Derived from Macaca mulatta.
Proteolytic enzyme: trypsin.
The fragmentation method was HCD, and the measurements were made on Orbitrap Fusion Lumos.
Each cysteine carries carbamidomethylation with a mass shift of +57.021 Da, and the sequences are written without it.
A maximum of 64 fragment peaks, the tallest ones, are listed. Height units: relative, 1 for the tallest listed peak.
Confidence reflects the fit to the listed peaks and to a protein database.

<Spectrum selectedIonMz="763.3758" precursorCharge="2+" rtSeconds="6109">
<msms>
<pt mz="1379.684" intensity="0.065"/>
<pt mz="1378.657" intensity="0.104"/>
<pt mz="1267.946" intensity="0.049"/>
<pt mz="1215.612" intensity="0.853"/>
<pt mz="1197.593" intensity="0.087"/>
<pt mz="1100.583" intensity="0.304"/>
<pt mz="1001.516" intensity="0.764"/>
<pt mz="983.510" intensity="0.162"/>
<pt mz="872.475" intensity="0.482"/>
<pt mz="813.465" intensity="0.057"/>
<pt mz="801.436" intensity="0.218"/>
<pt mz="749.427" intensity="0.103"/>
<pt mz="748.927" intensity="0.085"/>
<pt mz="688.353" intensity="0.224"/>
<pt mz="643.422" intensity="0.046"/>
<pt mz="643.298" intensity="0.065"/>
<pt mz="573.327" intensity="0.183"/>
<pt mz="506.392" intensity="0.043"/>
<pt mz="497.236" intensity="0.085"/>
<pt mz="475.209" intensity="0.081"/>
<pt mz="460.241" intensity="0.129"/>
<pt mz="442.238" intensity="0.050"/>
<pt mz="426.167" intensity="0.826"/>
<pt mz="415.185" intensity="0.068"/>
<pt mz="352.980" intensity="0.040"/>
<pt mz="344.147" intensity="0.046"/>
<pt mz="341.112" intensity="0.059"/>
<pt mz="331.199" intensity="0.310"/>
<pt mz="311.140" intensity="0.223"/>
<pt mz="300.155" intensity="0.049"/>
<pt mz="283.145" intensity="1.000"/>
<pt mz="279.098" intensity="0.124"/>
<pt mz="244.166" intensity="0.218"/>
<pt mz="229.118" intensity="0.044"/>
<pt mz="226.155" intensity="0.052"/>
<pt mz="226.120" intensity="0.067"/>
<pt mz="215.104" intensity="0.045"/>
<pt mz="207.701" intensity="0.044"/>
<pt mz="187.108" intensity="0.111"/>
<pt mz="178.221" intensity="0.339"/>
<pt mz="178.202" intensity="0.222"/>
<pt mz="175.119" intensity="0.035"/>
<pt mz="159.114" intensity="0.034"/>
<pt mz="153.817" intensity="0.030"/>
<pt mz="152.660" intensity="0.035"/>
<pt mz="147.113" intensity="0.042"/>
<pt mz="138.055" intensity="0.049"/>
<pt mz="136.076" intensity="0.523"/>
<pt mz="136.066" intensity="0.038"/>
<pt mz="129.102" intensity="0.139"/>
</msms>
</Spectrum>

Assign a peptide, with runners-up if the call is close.
FYDVEALDLESPK
How sure: 0.99

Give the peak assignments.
[(147.113, "y1"), (244.166, "y2"), (331.199, "y3"), (460.241, "y4"), (573.327, "y5"), (688.353, "y6"), (801.436, "y7"), (872.475, "y8"), (1001.516, "y9"), (1100.583, "y10"), (1215.612, "y11"), (311.140, "b2"), (426.167, "b3"), (129.102, "y1-H2O"), (226.155, "y2-H2O"), (983.510, "y9-H2O"), (1197.593, "y11-H2O"), (283.145, "a2"), (187.108, "int DV-CO"), (215.104, "int DV"), (229.118, "int VE"), (279.098, "int YD"), (300.155, "int VEA"), (344.147, "int DVE"), (415.185, "int DVEA"), (136.076, "immonium Y")]

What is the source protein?
Histidine-rich glycoprotein (HRG, F6ZZL9), residues 223 to 235; number of other genes with the same peptide: 1.